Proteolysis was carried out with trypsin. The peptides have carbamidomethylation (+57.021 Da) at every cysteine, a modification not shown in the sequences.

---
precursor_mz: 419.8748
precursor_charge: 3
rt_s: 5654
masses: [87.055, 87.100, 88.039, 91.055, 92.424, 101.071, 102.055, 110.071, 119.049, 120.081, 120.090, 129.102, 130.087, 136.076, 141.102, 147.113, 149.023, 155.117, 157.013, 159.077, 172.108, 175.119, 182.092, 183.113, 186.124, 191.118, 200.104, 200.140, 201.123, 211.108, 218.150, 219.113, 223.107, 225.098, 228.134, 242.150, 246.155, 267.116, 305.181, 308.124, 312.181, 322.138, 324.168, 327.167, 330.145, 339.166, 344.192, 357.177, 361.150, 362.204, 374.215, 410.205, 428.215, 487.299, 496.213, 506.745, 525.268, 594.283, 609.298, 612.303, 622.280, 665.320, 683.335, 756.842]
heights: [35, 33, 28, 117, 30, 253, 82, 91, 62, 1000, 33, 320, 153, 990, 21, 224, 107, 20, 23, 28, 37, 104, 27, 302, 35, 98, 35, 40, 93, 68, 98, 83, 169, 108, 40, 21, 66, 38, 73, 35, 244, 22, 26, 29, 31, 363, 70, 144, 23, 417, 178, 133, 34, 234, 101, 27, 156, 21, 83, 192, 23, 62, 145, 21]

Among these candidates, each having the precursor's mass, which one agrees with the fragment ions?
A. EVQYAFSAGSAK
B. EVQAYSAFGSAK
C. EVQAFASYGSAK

C.

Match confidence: high, 99%
Ions assigned: 101.071 immonium Q | 102.055 a1 | 120.081 immonium F | 129.102 y1-18 | 130.087 y1-17 | 136.076 immonium Y | 147.113 y1 | 159.077 internal AS | 172.108 internal QA-28 | 191.118 internal AF-28 | 200.104 internal QA | 200.140 y2-18 | 201.123 a2 | 211.108 b2-18 | 218.150 y2 | 219.113 internal AF | 228.134 internal VQ | 305.181 y3 | 308.124 internal SYG | 322.138 internal ASY | 339.166 b3-18 | 344.192 y4-18 | 357.177 b3 | 362.204 y4 | 410.205 b4-18 | 428.215 b4 | 506.745 y10-17(2+) | 525.268 y5 | 594.283 y6-18 | 612.303 y6 | 665.320 y7-18 | 683.335 y7